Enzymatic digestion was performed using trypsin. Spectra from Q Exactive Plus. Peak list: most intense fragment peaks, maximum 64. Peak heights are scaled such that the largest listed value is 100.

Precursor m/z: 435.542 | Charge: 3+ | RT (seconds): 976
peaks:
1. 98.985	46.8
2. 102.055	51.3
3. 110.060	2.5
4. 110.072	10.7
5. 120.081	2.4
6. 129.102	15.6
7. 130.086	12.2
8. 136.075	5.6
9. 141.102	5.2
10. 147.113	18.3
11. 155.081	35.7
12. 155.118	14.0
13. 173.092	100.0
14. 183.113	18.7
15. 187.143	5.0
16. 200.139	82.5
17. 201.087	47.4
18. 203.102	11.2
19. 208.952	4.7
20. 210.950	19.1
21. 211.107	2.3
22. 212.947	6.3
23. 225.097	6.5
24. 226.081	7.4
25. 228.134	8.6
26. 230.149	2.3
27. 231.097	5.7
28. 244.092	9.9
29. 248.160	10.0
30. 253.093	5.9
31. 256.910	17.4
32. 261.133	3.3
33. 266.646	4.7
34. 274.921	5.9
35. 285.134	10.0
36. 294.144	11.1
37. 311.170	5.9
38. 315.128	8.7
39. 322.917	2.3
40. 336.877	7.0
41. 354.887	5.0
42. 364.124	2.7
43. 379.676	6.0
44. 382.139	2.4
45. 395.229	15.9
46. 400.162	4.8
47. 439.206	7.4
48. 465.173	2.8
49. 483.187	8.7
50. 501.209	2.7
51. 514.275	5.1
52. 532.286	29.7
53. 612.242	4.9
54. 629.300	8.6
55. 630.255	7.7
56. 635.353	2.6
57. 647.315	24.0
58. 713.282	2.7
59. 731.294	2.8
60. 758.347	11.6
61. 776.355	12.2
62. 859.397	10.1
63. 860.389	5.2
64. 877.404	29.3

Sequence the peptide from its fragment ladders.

With m/z 435.542 and charge 3+, the precursor has a neutral mass of 1303.604 Da.

y ladder (C-terminus first), start = water + proton (19.018):
y1 147.113: +128.095 = K
y2 248.160: +101.047 = T
y3 395.229: +147.069 = F
y4 532.286: +137.057 = H
y5 647.315: +115.029 = perhaps D
y6 776.355: +129.040 = E
y7 877.404: +101.049 = T
Last y ion to whole peptide (MH+): 427.21 = residues left unassigned

b-ion ladder, read starting at the N-terminus, from a single proton (1.007):
b2 201.087: +200.080 = possibly A + E, or C + P (order not shown)
b3 315.128: +114.041 = N

b 315.128 plus y 877.404 differs from the neutral mass plus two protons by 113.09 = L/I

Putting the steps together: <200.080>NLTE<115.029>HFTK. This is not a full sequence. Each L may be isoleucine.

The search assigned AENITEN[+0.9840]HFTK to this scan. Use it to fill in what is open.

200.080 = AE (calculated 200.080)
115.029 = N[+0.9840] (calculated 115.027)
The whole peptide comes to 1303.604 Da, against 1303.604 measured.

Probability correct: 99%
Fragment matches:
y1: 147.113
y2: 248.160
y3: 395.229
y4: 532.286
y4 2+: 266.646
y5: 647.315
y6: 776.355
y7: 877.404
y7 2+: 439.206
b2: 201.087
b3: 315.128
y1-H2O: 129.102
y1-NH3: 130.086
y2-H2O: 230.149
y4-H2O: 514.275
y5-H2O: 629.300
y6-H2O: 758.347
y6-H2O 2+: 379.676
y7-H2O: 859.397
a2: 173.092
int NI-CO: 200.139
int TE-CO: 203.102
int N[+0.9840]H-CO: 225.097
int EN-H2O: 226.081
int NI: 228.134
int TE: 231.097
int EN: 244.092
int N[+0.9840]H: 253.093
int HF: 285.134
int N[+0.9840]HF: 400.162
int N[+0.9840]HFT: 501.209
immonium E: 102.055
immonium H: 110.072
immonium F: 120.081